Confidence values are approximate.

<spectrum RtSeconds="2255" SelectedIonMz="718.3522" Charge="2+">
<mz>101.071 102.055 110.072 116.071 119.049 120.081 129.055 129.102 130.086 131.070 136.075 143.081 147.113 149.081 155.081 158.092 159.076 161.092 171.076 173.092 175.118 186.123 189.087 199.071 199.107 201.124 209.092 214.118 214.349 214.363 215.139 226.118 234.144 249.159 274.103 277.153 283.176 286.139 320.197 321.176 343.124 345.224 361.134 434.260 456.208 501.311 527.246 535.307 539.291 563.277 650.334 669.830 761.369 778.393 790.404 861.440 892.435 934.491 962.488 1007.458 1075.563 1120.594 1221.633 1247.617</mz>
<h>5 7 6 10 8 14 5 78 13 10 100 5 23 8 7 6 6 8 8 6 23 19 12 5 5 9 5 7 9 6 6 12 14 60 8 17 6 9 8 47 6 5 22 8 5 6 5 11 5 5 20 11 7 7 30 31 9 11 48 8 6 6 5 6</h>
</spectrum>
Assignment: STGDITAAGVTEASR
Estimated confidence: 99%
Modifications: none
Molecular formula: C57H98N18O25
Theoretical neutral mass: 1434.6951 Da
Precursor mass error: -3.6 ppm
Matched intensity: 26%
Matched peaks: y_1+ (175.118), y_5+ (563.277), y_8+ (790.404), y_9+ (861.440), y_10+ (962.488), y_11+ (1075.563), y_13+ (1247.617), b_2+ (189.087), b_4+ (361.134), y_1-NH3+ (158.092), b_2-H2O+ (171.076), b_4-H2O+ (343.124), b_5-H2O+ (456.208), a_2+ (161.092), int(TGD) (274.103), int(GDI) (286.139), immonium E (102.055)

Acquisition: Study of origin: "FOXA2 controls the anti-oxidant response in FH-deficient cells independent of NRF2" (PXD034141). Organism of origin: Mus musculus. Conditions of this sample: strain: Fh1-/- clone 1 cell line; material: cells; genotype: Fh1 knockout; time: 48 hours culture; extract: RIME immunoprecipitation, on-bead tryptic digest. Digestion: trypsin. Instrument: Q Exactive HF (fragmentation by HCD).